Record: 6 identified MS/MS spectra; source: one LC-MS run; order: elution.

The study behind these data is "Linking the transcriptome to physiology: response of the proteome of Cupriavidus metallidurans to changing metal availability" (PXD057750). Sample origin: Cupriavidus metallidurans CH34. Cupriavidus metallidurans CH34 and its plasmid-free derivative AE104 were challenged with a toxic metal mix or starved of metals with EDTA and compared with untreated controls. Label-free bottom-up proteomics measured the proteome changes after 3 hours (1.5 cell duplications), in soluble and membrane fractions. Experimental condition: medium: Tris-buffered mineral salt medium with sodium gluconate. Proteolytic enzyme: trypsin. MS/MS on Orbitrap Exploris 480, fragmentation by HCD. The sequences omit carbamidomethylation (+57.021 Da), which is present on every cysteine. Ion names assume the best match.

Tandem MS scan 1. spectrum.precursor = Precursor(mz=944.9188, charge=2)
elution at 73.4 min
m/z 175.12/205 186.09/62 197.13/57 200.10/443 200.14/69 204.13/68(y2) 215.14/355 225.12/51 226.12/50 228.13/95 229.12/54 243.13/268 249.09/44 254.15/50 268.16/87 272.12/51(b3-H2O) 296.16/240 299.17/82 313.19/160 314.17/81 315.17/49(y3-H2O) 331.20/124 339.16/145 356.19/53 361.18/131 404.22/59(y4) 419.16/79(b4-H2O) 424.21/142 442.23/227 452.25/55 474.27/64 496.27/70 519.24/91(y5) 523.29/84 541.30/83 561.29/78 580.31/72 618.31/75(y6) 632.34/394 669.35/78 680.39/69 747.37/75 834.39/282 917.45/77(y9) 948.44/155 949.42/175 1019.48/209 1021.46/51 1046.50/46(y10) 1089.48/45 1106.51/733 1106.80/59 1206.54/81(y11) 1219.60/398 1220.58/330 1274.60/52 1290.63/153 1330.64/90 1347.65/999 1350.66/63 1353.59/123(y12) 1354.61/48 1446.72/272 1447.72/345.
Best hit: TSTM(+15.99)VFCEGEIVDAEGK, good, 90%
Modifications: oxidation on M4; Calculated mass: 1887.8230 Da; Explained intensity: 8%; Protein: Thioesterase domain-containing protein (Rmet_1850, Q1LM97); Protein's organism: Cupriavidus metallidurans

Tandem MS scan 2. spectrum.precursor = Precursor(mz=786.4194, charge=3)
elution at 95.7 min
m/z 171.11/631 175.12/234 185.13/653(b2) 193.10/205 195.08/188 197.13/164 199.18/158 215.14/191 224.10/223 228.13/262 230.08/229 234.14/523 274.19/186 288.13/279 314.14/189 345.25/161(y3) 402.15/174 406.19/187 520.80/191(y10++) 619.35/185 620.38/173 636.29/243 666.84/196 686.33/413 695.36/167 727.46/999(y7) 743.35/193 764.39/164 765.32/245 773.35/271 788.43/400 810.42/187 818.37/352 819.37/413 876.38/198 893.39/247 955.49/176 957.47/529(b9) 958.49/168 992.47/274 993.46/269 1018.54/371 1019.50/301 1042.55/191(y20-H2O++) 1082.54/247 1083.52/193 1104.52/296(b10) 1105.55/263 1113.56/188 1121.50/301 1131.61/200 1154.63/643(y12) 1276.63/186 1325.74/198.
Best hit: AIADKPDVM(+15.99)FVGGPSEPTALVVK, good, 90%
Modifications: oxidation on M9; Calculated mass: 2356.2348 Da; Explained intensity: 24%; Protein: ABC-type branched-chain amino acid transport systems, livK-like periplasmic component (Rmet_3976, Q1LG82); Protein's organism: Cupriavidus metallidurans

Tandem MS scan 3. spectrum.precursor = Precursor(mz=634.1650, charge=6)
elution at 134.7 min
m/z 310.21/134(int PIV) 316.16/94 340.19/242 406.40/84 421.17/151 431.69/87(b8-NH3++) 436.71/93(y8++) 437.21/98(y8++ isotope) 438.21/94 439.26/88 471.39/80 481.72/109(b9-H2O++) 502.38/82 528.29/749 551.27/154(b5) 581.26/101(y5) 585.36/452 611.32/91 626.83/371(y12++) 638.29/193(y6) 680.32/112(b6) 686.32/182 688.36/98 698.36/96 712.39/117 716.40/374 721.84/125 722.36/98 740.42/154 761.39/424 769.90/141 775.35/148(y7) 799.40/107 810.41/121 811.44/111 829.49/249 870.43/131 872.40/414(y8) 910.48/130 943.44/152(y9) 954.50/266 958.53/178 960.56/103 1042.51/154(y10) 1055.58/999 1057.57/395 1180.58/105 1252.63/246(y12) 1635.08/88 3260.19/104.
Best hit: VGHWAEQATAAGMISIHFVNVLSKPIVAPHGGYDAR, good, 90%
Modifications: none; Calculated mass: 3798.9417 Da; Explained intensity: 27%; Protein: Hydroxyacid dehydrogenase (ybiC, Q1LMV9); Protein's organism: Cupriavidus metallidurans

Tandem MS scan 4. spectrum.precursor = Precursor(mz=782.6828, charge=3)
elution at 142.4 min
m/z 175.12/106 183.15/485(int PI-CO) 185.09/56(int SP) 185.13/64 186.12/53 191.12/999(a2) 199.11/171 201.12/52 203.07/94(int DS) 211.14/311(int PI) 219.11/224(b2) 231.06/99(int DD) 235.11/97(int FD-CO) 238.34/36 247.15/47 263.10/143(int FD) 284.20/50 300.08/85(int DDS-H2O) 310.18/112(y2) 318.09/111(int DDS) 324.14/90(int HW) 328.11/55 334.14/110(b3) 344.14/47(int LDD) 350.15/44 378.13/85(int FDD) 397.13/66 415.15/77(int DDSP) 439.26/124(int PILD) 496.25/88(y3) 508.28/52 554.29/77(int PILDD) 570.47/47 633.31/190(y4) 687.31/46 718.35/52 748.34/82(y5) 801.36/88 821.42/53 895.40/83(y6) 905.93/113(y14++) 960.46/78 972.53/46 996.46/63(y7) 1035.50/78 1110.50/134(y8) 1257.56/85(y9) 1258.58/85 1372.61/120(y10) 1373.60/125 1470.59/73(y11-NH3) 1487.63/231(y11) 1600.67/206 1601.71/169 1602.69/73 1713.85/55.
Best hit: AFDDSPILDDFNTFDHWYK, firm, 99%
Modifications: none; Calculated mass: 2345.0277 Da; Explained intensity: 70%; Protein: Endoglucanase involved in cellulose biosynthesis (bcsG, Q1LL40); Protein's organism: Cupriavidus metallidurans

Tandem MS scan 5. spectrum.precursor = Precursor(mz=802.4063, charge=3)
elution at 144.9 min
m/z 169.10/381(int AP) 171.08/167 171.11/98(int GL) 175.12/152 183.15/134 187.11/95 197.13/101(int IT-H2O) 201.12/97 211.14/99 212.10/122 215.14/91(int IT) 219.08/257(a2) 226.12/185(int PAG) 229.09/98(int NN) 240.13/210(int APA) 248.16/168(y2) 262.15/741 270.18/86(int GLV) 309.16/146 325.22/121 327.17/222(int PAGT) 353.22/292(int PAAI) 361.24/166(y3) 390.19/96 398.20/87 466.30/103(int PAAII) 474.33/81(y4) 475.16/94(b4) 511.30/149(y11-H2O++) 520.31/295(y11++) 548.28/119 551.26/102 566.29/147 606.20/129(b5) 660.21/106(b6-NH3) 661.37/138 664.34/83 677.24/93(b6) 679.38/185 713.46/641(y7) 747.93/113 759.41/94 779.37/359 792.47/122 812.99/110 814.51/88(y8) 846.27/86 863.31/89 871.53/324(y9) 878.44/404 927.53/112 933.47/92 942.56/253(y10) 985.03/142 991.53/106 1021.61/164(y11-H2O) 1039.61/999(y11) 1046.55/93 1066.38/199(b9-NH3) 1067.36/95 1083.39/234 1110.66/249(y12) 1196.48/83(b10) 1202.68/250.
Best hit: DMNNMAWYGLVAPAGTPAAIITK, firm, 99%
Modifications: none; Calculated mass: 2404.1919 Da; Explained intensity: 55%; Protein: Extra-cytoplasmic Solute Receptor (bug, Q1LP56); Protein's organism: Cupriavidus metallidurans

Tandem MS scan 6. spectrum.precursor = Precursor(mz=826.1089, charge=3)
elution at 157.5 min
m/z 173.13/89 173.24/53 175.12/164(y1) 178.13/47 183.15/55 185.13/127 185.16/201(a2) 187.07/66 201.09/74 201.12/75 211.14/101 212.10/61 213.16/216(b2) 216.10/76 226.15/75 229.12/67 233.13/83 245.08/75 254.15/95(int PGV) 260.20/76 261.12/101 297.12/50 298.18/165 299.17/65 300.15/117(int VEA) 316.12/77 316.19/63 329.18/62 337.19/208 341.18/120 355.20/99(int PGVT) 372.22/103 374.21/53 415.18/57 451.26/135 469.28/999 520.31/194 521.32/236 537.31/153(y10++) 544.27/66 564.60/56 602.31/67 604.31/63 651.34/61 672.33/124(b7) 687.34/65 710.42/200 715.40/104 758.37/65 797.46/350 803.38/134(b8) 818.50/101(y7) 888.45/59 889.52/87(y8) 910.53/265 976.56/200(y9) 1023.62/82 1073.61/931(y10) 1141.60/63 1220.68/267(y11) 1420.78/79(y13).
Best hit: LVEAMAGMPGVTVFPSAANFVLVR, good, 90%
Modifications: none; Calculated mass: 2475.3018 Da; Explained intensity: 35%; Protein: Histidinol-phosphate aminotransferase (hisC, Q1LIA7); Protein's organism: Cupriavidus metallidurans